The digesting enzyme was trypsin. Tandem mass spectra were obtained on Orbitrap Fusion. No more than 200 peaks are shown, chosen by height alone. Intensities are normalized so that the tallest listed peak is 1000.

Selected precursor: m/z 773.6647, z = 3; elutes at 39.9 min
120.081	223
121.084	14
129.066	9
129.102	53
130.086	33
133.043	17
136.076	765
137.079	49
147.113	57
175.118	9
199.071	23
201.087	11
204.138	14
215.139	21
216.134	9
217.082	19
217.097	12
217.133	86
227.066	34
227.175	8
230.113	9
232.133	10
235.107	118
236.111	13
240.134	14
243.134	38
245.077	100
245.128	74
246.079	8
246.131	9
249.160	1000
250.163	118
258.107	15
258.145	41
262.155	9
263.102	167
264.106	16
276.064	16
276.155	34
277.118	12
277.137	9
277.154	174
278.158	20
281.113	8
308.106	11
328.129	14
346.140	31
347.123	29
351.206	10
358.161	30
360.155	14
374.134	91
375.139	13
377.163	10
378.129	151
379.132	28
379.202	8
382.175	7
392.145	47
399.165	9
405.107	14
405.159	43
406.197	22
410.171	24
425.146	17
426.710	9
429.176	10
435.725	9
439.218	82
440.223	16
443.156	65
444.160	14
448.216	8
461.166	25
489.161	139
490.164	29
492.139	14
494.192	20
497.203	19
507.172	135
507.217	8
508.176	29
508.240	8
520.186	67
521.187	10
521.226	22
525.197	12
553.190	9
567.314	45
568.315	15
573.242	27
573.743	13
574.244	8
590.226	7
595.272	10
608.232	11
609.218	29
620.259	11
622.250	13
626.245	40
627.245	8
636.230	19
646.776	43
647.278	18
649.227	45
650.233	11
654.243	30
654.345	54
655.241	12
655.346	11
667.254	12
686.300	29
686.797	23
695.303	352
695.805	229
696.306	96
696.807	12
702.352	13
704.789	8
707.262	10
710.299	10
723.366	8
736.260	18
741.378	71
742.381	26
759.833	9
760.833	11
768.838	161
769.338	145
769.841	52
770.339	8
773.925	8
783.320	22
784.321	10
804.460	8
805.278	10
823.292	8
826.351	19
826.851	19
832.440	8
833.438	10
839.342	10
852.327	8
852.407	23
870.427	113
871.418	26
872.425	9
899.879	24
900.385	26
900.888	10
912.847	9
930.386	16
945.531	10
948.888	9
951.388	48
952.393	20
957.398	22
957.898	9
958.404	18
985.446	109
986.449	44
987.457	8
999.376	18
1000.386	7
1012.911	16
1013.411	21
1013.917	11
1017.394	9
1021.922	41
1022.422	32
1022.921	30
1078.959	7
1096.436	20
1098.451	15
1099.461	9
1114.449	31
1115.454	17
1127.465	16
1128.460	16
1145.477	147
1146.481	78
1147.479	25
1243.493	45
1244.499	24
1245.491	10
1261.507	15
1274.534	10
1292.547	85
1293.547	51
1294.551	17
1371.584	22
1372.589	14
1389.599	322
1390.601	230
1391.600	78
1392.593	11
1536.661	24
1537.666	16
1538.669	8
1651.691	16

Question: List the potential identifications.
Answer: YIEDFDFPFC[Carbamidomethyl]DESSKYEK
Estimated confidence: 0.99

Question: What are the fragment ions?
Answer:
| m/z | ion |
|---|---|
| 120.081 | immonium F |
| 121.084 | immonium F isotope |
| 129.102 | y1-H2O |
| 130.086 | y1-NH3 |
| 133.043 | immonium C(cam) |
| 136.076 | immonium Y |
| 137.079 | immonium Y isotope |
| 147.113 | y1 |
| 199.071 | int(ES-H2O) |
| 215.139 | int(IE-CO) |
| 216.134 | int(SK) |
| 217.082 | int(ES) |
| 217.133 | int(FP-CO) |
| 227.066 | int(ED-H2O) |
| 235.107 | int(DF-CO) |
| 236.111 | int(DF-CO) isotope |
| 243.134 | int(IE) |
| 245.077 | int(ED) |
| 245.128 | int(FP) |
| 246.079 | int(ED) isotope |
| 246.131 | int(FP) isotope |
| 249.160 | a2 |
| 250.163 | a2 isotope |
| 258.145 | y2-H2O |
| 263.102 | int(DF) |
| 264.106 | int(DF) isotope |
| 276.064 | int(C[Carbamidomethyl]D) |
| 276.155 | y2 |
| 277.154 | b2 |
| 278.158 | b2 isotope |
| 308.106 | int(FC[Carbamidomethyl]) |
| 358.161 | int(IED) |
| 360.155 | int(DFP) |
| 374.134 | int(EDF-H2O) |
| 375.139 | int(EDF-H2O) isotope |
| 378.129 | int(DFD) |
| 379.132 | int(DFD) isotope |
| 392.145 | int(EDF) |
| 405.107 | int(C[Carbamidomethyl]DE) |
| 405.159 | int(PFC[Carbamidomethyl]) |
| 406.197 | b3 |
| 410.171 | int(FDF) |
| 426.710 | y7-H2O^2+ |
| 439.218 | y3 |
| 440.223 | y3 isotope |
| 492.139 | int(C[Carbamidomethyl]DES) |
| 507.172 | int(EDFD) |
| 508.176 | int(EDFD) isotope |
| 508.240 | int(SKYE) |
| 520.186 | int(PFC[Carbamidomethyl]D) |
| 521.187 | int(PFC[Carbamidomethyl]D) isotope |
| 521.226 | b4 |
| 525.197 | int(DFDF) |
| 567.314 | y4 |
| 568.315 | y4 isotope |
| 573.242 | y9^2+ |
| 573.743 | y9^2+ isotope |
| 574.244 | y9^2+ 2nd isotope |
| 646.776 | y10^2+ |
| 647.278 | y10^2+ isotope |
| 649.227 | int(PFC[Carbamidomethyl]DE) |
| 650.233 | int(PFC[Carbamidomethyl]DE) isotope |
| 654.345 | y5 |
| 655.346 | y5 isotope |
| 686.300 | y11-H2O^2+ |
| 686.797 | y11-H2O^2+ isotope |
| 695.303 | y11^2+ |
| 695.805 | y11^2+ isotope |
| 696.306 | y11^2+ 2nd isotope |
| 696.807 | y11^2+ 3rd isotope |
| 723.366 | y6-H2O |
| 736.260 | int(PFC[Carbamidomethyl]DES) |
| 741.378 | y6 |
| 742.381 | y6 isotope |
| 759.833 | y12-H2O^2+ |
| 768.838 | y12^2+ |
| 769.338 | y12^2+ isotope |
| 769.841 | y12^2+ 2nd isotope |
| 770.339 | y12^2+ 3rd isotope |
| 783.320 | b6 |
| 784.321 | b6 isotope |
| 826.351 | y13^2+ |
| 826.851 | y13^2+ isotope |
| 852.407 | y7-H2O |
| 870.427 | y7 |
| 899.879 | y14^2+ |
| 900.385 | y14^2+ isotope |
| 900.888 | y14^2+ 2nd isotope |
| 930.386 | b7 |
| 948.888 | y15-NH3^2+ |
| 957.398 | y15^2+ |
| 957.898 | y15^2+ isotope |
| 958.404 | y15^2+ 2nd isotope |
| 985.446 | y8 |
| 986.449 | y8 isotope |
| 987.457 | y8 2nd isotope |
| 1012.911 | y16-H2O^2+ |
| 1013.411 | y16-H2O^2+ isotope |
| 1013.917 | y16-H2O^2+ 2nd isotope |
| 1021.922 | y16^2+ |
| 1022.422 | y16^2+ isotope |
| 1022.921 | y16^2+ 2nd isotope |
| 1127.465 | y9-H2O |
| 1128.460 | y9-H2O isotope |
| 1145.477 | y9 |
| 1146.481 | y9 isotope |
| 1147.479 | y9 2nd isotope |
| 1274.534 | y10-H2O |
| 1292.547 | y10 |
| 1293.547 | y10 isotope |
| 1294.551 | y10 2nd isotope |
| 1371.584 | y11-H2O |
| 1372.589 | y11-H2O isotope |
| 1389.599 | y11 |
| 1390.601 | y11 isotope |
| 1391.600 | y11 2nd isotope |
| 1392.593 | y11 3rd isotope |
| 1536.661 | y12 |
| 1537.666 | y12 isotope |
| 1538.669 | y12 2nd isotope |
| 1651.691 | y13 |

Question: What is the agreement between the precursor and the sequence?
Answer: The theoretical m/z is 773.6648, which gives an error of -0.1 ppm.

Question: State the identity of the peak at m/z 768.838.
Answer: mz=768.838; ion=y12^2+; description=the last 12 residues (FPFCDESSKYEK), charge 2+

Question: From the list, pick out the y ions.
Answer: y1, y2, y3, y4, y5, y6, y7, y8, y9, y10, y11, y12, y13, y14, y15 and y16.